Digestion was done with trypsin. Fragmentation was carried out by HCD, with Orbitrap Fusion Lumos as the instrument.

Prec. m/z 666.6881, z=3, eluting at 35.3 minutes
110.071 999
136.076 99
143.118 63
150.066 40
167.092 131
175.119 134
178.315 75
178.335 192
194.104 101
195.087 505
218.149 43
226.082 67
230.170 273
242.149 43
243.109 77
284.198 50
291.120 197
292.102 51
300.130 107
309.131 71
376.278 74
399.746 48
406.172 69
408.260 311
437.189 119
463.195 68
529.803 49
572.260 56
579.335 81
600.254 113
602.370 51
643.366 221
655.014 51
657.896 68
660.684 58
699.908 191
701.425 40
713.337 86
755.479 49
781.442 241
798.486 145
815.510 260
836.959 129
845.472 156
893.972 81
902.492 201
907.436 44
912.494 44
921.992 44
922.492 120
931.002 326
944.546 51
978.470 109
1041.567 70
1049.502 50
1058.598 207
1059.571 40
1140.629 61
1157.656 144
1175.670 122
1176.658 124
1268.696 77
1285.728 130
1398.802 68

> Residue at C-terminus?
R, arginine.

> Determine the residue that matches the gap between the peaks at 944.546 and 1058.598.
The spacing comes out at 114.052. That corresponds to asparagine (N), residue mass 114.043.

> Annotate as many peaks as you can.
* 175.12 = y1
* 815.51 = y4
* 408.26 = y4²⁺
* 944.55 = y5
* 1058.60 = y6
* 529.80 = y6²⁺
* 1157.66 = y7
* 579.34 = y7²⁺
* 1285.73 = y8
* 643.37 = y8²⁺
* 1398.80 = y9
* 699.91 = y9²⁺
* 781.44 = y10²⁺
* 845.47 = y11²⁺
* 902.49 = y12²⁺
* 931.00 = y13²⁺
* 195.09 = b2
* 309.13 = b3
* 437.19 = b4
* 600.25 = b5
* 713.34 = b6
* 701.43 = y3-NH3
* 798.49 = y4-NH3
* 399.75 = y4-NH3²⁺
* 1041.57 = y6-NH3
* 1140.63 = y7-NH3
* 1268.70 = y8-NH3
* 836.96 = y11-NH3²⁺
* 893.97 = y12-NH3²⁺
* 921.99 = y13-H2O²⁺
* 922.49 = y13-NH3²⁺
* 291.12 = b3-H2O
* 292.10 = b3-NH3
* 167.09 = a2
* 572.26 = a5
* 660.68 = precursor-H2O³⁺
* 242.15 = int. IQ
* 243.11 = int. NQ
* 300.13 = int. GNQ
* 406.17 = int. NQY
* 463.20 = int. GNQY
* 110.07 = immonium H
* 136.08 = immonium Y
* 230.17 = cleaved tag

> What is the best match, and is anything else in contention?
HGNQYIQVNEPWK[TMT6plex]R (99%)

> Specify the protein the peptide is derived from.
Methionine--tRNA ligase, cytoplasmic (MARS1, P56192), residues 714 to 727.